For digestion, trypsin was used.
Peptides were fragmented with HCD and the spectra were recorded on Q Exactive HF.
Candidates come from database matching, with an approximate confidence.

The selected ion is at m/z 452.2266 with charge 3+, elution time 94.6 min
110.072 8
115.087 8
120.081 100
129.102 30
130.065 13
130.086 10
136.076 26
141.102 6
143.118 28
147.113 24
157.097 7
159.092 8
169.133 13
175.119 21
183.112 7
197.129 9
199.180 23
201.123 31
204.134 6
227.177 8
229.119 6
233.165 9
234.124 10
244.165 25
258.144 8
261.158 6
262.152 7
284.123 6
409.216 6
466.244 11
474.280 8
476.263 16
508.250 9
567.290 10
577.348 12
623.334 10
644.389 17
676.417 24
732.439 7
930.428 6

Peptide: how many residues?
It has 12 residues.

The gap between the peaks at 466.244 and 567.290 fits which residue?
The observed gap, 101.046, agrees with the residue mass of threonine (T), 101.048.

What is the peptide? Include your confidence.
LDPVSFETGFSR - very high, 99%

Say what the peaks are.
120.081	immonium F
201.123	a(2)
175.119	y(1)
466.244	y(4)
567.290	y(5)
262.152	y(2)
409.216	y(3)
930.428	y(8)
229.119	b(2)

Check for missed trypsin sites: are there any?
No.